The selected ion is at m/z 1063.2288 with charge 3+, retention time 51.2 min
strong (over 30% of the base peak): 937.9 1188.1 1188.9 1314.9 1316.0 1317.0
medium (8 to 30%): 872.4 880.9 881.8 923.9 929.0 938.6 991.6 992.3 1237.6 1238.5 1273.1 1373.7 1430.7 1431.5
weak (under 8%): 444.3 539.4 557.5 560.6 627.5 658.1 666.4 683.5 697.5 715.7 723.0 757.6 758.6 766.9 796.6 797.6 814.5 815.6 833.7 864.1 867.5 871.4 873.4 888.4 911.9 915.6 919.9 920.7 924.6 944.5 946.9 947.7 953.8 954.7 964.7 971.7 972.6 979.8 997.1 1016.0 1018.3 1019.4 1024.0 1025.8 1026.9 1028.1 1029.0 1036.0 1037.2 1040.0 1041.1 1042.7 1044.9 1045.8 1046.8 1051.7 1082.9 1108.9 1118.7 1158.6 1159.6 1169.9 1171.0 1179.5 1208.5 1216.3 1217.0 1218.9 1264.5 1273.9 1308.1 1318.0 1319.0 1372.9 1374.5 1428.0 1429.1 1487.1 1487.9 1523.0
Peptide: NTLDISAVPILKQETHLPVFVDVTHSTGR, secure, 99%
Modifications: none | Chemical formula: C142H231N39O44 | Measured neutral mass: 3186.665 Da
Annotation: y21^2+ (1188.1) | y12 (1314.9) | y12 isotope (1316.0) | b17^2+ (937.9) | y23^2+ (1273.1) | y26^2+ (1430.7) | y22^2+ or a12 (1237.6) | b25^3+ (923.9) | y8 (872.4) | y27^3+ (991.6) | b17-17^2+ or b17-18^2+ (929.0) | b16^2+ (880.9) | y10 (1118.7) | b8 (814.5) | y8 isotope (873.4) | b4 (444.3) | b8 isotope (815.6)

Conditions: The specimen is from Bacillus subtilis subsp. subtilis str. 168. Protein cleavage by trypsin. Precursor fragmentation: CID. Fragment tolerance: 0.5 m/z.